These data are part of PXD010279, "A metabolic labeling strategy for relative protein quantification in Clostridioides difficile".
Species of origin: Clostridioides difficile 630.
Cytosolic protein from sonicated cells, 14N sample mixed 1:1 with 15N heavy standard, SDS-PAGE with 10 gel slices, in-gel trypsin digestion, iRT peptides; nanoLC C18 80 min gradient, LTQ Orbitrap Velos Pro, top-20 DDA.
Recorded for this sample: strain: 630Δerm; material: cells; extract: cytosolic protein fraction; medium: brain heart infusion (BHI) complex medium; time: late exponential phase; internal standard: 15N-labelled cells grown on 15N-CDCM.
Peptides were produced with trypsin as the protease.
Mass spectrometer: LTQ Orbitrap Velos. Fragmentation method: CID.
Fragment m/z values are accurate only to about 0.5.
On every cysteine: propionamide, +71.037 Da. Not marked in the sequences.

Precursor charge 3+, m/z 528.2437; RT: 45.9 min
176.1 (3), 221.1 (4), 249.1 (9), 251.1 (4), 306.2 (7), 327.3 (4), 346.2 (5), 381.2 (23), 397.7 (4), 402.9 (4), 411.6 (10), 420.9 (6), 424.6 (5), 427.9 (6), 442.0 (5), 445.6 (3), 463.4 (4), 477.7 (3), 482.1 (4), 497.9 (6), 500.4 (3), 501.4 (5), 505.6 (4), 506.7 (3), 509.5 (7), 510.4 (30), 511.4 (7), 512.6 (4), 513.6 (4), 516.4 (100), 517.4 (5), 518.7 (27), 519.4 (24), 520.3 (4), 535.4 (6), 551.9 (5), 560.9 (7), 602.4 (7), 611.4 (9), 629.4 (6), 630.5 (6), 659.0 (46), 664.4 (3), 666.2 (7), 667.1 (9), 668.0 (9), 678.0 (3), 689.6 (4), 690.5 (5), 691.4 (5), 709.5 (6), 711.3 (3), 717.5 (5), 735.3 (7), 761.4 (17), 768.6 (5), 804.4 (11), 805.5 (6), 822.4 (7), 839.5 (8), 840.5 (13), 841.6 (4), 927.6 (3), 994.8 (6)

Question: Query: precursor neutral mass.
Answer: 1581.709 Da, from (m/z − 1.00728) × 3.

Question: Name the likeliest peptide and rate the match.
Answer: FTLTTGNSPENDMR [0.99]

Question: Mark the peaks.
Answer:
659.0: y12-H2O++
510.4: y9++
381.2: y6++
761.4: y6+
804.4: b8-H2O+
411.6: b8++
611.4: y11++
668.0: y12++
249.1: b2+
306.2: y2+
822.4: b8+
560.9: y10++
735.3: b7+
805.5: b8-H2O+ 13C
535.4: y4+
221.1: a2+
664.4: y5+

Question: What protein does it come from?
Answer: Valine--tRNA ligase (valS, Q180A1), residues 552 to 565.

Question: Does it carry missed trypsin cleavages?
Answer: No site was missed.